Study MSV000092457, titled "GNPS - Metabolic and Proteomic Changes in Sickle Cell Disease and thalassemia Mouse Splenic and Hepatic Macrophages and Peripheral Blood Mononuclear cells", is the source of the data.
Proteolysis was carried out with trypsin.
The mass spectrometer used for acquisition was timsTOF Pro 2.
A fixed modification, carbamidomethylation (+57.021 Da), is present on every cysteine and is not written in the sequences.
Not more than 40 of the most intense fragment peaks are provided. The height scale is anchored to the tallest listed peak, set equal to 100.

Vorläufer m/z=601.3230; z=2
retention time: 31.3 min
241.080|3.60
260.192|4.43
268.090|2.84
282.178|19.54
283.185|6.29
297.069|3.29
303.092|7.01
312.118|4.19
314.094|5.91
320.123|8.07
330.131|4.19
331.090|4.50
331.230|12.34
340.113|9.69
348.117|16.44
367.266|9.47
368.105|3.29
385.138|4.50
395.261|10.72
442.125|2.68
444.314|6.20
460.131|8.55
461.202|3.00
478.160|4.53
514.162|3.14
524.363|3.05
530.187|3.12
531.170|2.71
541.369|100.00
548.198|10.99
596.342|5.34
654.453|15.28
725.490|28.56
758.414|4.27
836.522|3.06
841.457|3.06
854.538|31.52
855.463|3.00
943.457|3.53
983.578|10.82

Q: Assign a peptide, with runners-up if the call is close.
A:
#1 W[Dioxidation]EEAIPLALK [90%]

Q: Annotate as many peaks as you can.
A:
  541.369 y5
  854.538 y8
  725.490 y7
  282.178 internal-AIP
  348.117 b2
  654.453 y6
  331.230 y3
  548.198 b4
  983.578 y9
  395.261 internal-AIPL
  320.123 a2
  444.314 y4
  260.192 y2
  312.118 internal-EEA-H2O
  330.131 internal-EEA
  530.187 b4-H2O
  836.522 y8-H2O

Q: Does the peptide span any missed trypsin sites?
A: No missed cleavages.

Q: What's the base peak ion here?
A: It is y5 at m/z 541.369: the last 5 residues (PLALK), charge 1+.

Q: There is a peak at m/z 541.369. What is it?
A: m/z 541.369 is identified as y5, representing the last 5 residues (PLALK), charge 1+.

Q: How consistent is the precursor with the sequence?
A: Against the calculated m/z of 601.3268, the error is -6.3 ppm.